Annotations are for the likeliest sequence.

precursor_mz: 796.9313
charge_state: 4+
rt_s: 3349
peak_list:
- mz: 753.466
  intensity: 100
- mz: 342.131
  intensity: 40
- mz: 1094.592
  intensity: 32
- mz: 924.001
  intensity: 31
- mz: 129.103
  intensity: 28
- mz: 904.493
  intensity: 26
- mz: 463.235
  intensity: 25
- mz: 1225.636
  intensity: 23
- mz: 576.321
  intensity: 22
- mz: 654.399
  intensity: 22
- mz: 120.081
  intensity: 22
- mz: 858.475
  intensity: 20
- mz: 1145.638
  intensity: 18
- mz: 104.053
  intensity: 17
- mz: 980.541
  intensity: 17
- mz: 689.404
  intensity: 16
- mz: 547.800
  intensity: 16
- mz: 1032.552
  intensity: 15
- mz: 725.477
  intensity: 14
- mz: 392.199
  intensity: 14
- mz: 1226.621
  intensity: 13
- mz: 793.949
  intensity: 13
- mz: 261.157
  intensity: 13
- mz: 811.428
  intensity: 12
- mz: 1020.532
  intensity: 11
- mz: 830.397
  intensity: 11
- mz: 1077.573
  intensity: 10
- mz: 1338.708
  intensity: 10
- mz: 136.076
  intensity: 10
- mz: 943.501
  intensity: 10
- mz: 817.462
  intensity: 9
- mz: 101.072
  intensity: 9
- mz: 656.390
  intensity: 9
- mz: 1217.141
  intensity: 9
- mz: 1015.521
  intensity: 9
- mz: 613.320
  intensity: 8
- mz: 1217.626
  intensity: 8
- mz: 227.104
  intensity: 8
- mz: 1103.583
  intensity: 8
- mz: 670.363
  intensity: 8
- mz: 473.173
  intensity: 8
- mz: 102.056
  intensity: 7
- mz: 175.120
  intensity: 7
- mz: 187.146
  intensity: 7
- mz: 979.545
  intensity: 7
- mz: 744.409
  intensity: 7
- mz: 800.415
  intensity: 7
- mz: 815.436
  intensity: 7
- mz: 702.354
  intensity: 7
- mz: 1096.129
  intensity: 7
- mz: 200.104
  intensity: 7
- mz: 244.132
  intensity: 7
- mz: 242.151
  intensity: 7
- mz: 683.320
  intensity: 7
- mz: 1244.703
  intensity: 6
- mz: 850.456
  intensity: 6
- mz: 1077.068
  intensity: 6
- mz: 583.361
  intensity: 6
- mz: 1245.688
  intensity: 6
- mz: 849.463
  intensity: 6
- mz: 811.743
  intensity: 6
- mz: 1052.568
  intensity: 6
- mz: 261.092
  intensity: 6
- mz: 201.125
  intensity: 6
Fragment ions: {"261.157": "y3 +GGK", "392.199": "y4 +M", "463.235": "y5 +A", "576.321": "y6 +I", "689.404": "y7 +L", "817.462": "y8 +Q", "904.493": "y9 +S", "1032.552": "y10 +Q", "1145.638": "y11 +L", "1244.703": "y12 +V", "744.409": "y14^2 +DK", "793.949": "y15^2 +V", "858.475": "y16^2 +E", "924.001": "y17^2 +M", "980.541": "y18^2 +L", "1103.583": "y20^2 +DM", "811.428": "y22^3 +PE", "583.361": "b5", "654.399": "b6 +A", "753.466": "b7 +V", "979.545": "b9 +PE", "1094.592": "b10 +D", "547.800": "b10^2", "1225.636": "b11 +M", "613.320": "b11^2", "1338.708": "b12 +L", "1020.532": "b18^2", "1077.068": "b19^2 +L", "129.103": "y1-18", "244.132": "y3-17", "1015.521": "y10-17", "849.463": "y16-18^2", "1077.573": "b10-17", "227.104": "int. PE", "242.151": "int. LQ", "261.092": "int. ME", "342.131": "int. PED", "473.173": "int. PEDM", "101.072": "imm. Q", "102.056": "imm. E", "104.053": "imm. M"}
Proposed sequence: LARLEAVPEDMLMEVDKVLQSQLIAMGGK, probability 0.99
Share of listed intensity explained: 77%
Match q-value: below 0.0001
Protein match: Flagellar motor switch protein FliG (fliG, Q72FA2)
Residues: 166-194
Organism: Nitratidesulfovibrio vulgaris
Precursor neutral mass: 3183.696 Da

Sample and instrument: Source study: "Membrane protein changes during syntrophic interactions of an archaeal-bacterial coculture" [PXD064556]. Organisms in this study: Nitratidesulfovibrio vulgaris str. Hildenborough and Methanococcus maripaludis S2. Sample conditions: material: whole cells; medium: CCMA medium, anaerobic, 37 °C; time: stationary phase. Proteins were subjected to digestion with trypsin. Which instrument and fragmentation? Orbitrap Exploris 480 and HCD.